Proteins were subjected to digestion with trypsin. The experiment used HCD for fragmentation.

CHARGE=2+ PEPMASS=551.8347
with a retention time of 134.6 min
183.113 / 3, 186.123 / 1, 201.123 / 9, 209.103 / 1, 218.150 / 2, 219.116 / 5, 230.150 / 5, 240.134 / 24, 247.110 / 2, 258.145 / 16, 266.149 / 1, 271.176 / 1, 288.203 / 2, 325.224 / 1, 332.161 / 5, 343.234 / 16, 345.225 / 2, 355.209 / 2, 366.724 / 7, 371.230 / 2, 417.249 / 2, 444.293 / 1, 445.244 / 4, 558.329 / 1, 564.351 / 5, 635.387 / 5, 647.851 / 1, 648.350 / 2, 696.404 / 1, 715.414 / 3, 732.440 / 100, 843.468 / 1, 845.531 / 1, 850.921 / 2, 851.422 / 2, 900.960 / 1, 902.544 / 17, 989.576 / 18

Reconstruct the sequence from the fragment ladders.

With m/z 551.8347 and charge 2+, the precursor has a neutral mass of 1101.655 Da.

y series, reading in from the C-terminus, initial value water plus a proton (19.018):
y2 288.203: +269.185 = a gap, perhaps L/I + R
y4 564.351: +276.148 = a gap, perhaps L/I + Y
y5 635.387: +71.036 = A
y6 732.440: +97.053 = P
y7 845.531: +113.091 = L/I
y8 902.544: +57.013 = G
y9 989.576: +87.032 = S
Step from the last y ion to MH+: 113.09 = L/I

b series, reading in from the N-terminus, initial value a proton (1.007):
b2 201.123: +200.116 = a gap, perhaps L/I + S, or T + V
b3 258.145: +57.022 = G
b4 371.230: +113.085 = L/I

Reading, N- to C-terminus: LSGLPA(276.148 Da)(269.185 Da) (unresolved stretches are given as masses). Mass does not tell L from I, so L stands for either.

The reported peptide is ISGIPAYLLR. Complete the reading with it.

- YL: calculated 276.147, observed 276.148
- LR: calculated 269.185, observed 269.185
Whole peptide: calculated 1101.655 Da, measured 1101.655.

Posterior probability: 0.99
Assigned peaks: [(732.440, "y6"), (240.134, "b3-H2O"), (989.576, "y9"), (902.544, "y8"), (343.234, "a4"), (258.145, "b3"), (201.123, "b2"), (366.724, "y6 2+"), (230.150, "a3"), (332.161, "internal-PAY"), (564.351, "y4"), (635.387, "y5"), (445.244, "internal-IPAY"), (715.414, "y6-NH3"), (183.113, "b2-H2O"), (371.230, "b4"), (288.203, "y2"), (558.329, "internal-PAYLL"), (271.176, "y2-NH3"), (845.531, "y7")]